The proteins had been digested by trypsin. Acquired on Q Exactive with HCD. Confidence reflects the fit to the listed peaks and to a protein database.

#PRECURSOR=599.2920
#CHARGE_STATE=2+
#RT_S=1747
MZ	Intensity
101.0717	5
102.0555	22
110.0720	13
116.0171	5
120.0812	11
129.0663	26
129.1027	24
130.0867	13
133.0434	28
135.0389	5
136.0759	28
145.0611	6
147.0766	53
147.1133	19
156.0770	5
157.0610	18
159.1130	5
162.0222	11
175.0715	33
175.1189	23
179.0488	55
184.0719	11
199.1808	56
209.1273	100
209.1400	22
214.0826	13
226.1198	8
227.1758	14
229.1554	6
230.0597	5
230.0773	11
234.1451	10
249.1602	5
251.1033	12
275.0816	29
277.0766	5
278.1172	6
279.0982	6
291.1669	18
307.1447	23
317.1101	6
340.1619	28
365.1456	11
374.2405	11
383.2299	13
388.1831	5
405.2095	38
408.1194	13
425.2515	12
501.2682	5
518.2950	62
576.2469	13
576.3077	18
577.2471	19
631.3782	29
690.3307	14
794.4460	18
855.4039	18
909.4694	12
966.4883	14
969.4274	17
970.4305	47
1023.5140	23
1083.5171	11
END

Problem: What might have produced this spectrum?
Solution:
1. SSGGDYILNGSK, confident

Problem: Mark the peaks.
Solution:
129.1027 y1-18
130.0867 y1-17
136.0759 Y immonium
147.0766 a2
147.1133 y1
157.0610 b2-18
175.0715 b2
214.0826 b3-18
230.0773 int. GGD
234.1451 y2
291.1669 y3
317.1101 int. SGGD
388.1831 y4-17
405.2095 y4
501.2682 y5-17
518.2950 y5
631.3782 y6
794.4460 y7
909.4694 y8
966.4883 y9
1023.5140 y10

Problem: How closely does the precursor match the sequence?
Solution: The expected m/z is 599.2909, making the error +1.8 ppm.